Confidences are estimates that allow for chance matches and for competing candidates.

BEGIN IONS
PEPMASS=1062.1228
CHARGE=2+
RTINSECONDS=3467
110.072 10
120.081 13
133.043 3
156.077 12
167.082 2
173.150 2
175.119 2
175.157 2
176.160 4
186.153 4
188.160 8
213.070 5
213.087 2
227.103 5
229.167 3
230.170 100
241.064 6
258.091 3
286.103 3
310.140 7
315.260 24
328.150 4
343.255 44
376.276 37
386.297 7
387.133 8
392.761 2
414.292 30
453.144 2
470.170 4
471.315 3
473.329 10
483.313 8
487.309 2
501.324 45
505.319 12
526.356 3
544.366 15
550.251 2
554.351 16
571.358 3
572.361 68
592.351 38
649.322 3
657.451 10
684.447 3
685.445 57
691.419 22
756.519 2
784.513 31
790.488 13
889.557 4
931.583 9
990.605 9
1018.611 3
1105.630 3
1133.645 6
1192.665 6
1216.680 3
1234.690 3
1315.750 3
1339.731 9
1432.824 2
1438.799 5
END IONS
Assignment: (+229.16)-LASAIVFSDTVVVSEK(+229.16) [99%]
Modified residues: a TMT 6/10/11-plex tag on the N-terminus and a TMT 6/10/11-plex tag on K16; Calculated mass: 2122.2291 Da; Explained intensity: 85%; Bonds covered: 15 of 15; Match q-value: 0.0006; Protein match: E3 UFM1-protein ligase 1 (Ufl1, Q8CCJ3); Residues: 352-367; Taxon: Mus musculus; Observed mass: 2122.231 Da
What each peak is:
120.081	imm(F)
230.170	whole tag
315.260	a1
343.255	b1
376.276	y1
386.297	a2
414.292	b2
473.329	a3
483.313	b3-H2O
487.309	y2-H2O
501.324	b3
505.319	y2
544.366	a4
554.351	b4-H2O
572.361	b4
592.351	y3
657.451	a5
685.445	b5
691.419	y4
756.519	a6
784.513	b6
790.488	y5
889.557	y6
931.583	b7
990.605	y7
1018.611	b8
1105.630	y8
1133.645	b9
1192.665	y9
1216.680	b10-H2O
1234.690	b10
1315.750	b11-H2O
1339.731	y10
1432.824	b12
1438.799	y11

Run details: Sampled organism(s): Mus musculus. The sample: strain: C57BL/6 background; material: tibialis anterior muscle; health: mixed: healthy and Duchenne muscular dystrophy models; time: 16 weeks of age; multiplexed genotypes: wild type, mdx, mdx52 (3 mice each); fraction: IEF fraction 44. The protein sample was treated with trypsin for digestion. For these measurements the instrument was Q Exactive and fragmentation was done by HCD.